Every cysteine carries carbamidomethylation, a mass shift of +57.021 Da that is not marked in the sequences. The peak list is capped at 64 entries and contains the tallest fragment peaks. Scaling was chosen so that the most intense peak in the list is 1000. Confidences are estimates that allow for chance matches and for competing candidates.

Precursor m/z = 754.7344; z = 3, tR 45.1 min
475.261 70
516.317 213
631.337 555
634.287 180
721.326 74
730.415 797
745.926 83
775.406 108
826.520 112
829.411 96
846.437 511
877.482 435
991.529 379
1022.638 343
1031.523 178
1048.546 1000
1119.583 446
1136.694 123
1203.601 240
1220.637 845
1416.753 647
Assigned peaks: 516.317 -> y4, 631.337 -> y5 +D, 730.415 -> y6 +V, 877.482 -> y7 +F, 991.529 -> y8 +N, 1048.546 -> y9 +G, 1119.583 -> y10 +A, 1220.637 -> y11 +T, 1416.753 -> y13 +PV, 775.406 -> b7, 846.437 -> b8 +A, 1031.523 -> y9-NH3, 1203.601 -> y11-NH3, 829.411 -> b8-NH3, 475.261 -> FVDL internal
Putative peptide: IVLDGYNAPVTAGNFVDLVER (confidence 99%)
PTMs: none; Molecular formula: C102H160N26O32; Calculated monoisotopic mass: 2261.1692 Da; Intensity explained: 88%; Bonds covered: 10 of 20; Order taken from the database: I1-N7, P9-V10, L18-R21

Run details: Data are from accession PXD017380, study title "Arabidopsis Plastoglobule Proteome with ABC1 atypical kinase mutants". The sample under study is from Arabidopsis thaliana. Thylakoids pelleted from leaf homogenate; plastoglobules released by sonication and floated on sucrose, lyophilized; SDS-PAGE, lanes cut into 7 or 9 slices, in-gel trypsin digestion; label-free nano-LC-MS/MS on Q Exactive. Conditions of this sample: strain: Col-0; time: 2.5 weeks growth; medium: soil, 16 hour photoperiod. The digesting enzyme was trypsin. Instrument used: Q Exactive.